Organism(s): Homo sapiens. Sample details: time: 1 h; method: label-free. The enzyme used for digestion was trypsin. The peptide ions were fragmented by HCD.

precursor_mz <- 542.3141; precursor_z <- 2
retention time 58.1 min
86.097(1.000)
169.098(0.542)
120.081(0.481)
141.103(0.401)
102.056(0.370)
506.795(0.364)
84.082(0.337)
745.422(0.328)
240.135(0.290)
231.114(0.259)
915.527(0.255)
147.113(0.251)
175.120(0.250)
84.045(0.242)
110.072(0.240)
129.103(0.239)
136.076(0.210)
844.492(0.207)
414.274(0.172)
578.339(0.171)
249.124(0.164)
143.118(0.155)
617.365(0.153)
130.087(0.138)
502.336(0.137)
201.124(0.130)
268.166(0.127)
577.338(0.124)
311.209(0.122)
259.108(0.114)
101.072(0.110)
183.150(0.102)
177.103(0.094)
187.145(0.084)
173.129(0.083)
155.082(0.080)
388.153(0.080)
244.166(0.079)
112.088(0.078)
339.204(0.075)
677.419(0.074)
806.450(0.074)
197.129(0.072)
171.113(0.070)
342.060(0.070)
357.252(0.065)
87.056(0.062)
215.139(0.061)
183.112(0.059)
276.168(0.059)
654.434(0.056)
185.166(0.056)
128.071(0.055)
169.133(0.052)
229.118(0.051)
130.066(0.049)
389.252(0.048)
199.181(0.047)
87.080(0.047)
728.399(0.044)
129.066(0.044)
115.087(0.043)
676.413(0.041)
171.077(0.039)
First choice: APAVQDLLTR
Conf.: very high, 99%
Elemental formula: C47H82N14O15
Theoretical neutral mass: 1082.6084 Da
Mass error: +4.8 ppm
Explained intensity: 54%
Bond coverage: 9 of 9
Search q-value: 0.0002
Protein: Midasin (MDN1, Q9NU22)
Position in protein: 3340-3349
Peak labels: 175.120 y_1, 276.168 y_2, 389.252 y_3, 502.336 y_4, 617.365 y_5, 745.422 y_6, 844.492 y_7, 915.527 y_8, 506.795 y_9 2+, 169.098 b_2, 240.135 b_3, 339.204 b_4, 728.399 y_6-NH3, 141.103 a_2, 311.209 a_4, 143.118 internal AV-CO, 171.113 internal AV, 187.145 internal LT-CO, 197.129 internal LT-H2O, 201.124 internal DL-CO, 215.139 internal LT, 229.118 internal DL, 268.166 internal PAV, 84.045 imm. Q-NH3, 86.097 imm. L/I, 101.072 imm. Q, 112.088 imm. R-NH3